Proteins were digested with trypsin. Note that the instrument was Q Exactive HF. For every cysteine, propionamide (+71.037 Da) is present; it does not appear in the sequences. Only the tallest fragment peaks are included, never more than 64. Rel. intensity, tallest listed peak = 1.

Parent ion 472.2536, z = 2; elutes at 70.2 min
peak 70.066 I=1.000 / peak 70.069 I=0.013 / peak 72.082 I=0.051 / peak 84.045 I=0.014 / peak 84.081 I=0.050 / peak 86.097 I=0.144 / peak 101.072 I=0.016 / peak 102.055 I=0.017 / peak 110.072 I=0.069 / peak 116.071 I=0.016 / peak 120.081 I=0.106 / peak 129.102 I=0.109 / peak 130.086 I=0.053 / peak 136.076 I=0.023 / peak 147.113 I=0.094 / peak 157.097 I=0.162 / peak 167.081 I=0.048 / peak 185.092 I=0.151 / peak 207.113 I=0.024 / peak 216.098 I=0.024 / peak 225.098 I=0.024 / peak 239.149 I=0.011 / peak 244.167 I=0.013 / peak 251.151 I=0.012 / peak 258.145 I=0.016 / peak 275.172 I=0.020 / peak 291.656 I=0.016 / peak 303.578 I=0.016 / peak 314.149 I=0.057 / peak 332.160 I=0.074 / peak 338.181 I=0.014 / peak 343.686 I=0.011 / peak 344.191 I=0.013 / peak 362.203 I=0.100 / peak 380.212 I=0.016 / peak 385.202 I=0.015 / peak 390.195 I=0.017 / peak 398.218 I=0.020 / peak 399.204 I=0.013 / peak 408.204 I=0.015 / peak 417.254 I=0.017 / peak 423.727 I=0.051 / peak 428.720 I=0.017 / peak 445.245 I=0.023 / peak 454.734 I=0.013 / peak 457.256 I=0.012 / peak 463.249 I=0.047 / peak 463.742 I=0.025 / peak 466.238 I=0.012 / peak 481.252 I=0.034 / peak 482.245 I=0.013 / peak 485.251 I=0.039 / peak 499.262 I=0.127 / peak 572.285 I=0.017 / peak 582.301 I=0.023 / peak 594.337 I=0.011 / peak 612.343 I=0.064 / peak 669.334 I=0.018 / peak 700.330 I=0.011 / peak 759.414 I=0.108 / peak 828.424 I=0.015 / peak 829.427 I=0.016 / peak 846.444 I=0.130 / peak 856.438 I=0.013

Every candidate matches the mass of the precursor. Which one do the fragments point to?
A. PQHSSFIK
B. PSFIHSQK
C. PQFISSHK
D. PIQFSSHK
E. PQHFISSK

Candidate B. b and y ions matched: 4 for A, 16 for B, 4 for C, 4 for D and 4 for E.

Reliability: confident
Explained peaks: 70.066 [imm P], 84.045 [imm Q-NH3], 84.081 [imm K-NH3], 86.097 [imm L/I], 101.072 [imm Q], 110.072 [imm H], 120.081 [imm F], 129.102 [y1-H2O], 130.086 [y1-NH3], 147.113 [y1], 157.097 [a2], 167.081 [b2-H2O], 185.092 [b2], 216.098 [int(SQ)], 225.098 [int(HS)], 251.151 [int(IH)], 258.145 [y2-NH3], 275.172 [y2], 291.656 [b5++], 314.149 [b3-H2O], 332.160 [b3], 338.181 [int(IHS)], 344.191 [y3-H2O], 362.203 [y3], 380.212 [y6++], 390.195 [b7-H2O++], 398.218 [int(FIH)], 399.204 [b7++], 423.727 [y7++], 445.245 [b4], 463.249 [parent-H2O++], 463.742 [parent-NH3++], 466.238 [int(IHSQ)], 481.252 [y4-H2O], 485.251 [int(SFIH)], 499.262 [y4], 582.301 [b5], 594.337 [y5-H2O], 612.343 [y5], 669.334 [b6], 759.414 [y6], 829.427 [y7-NH3], 846.444 [y7]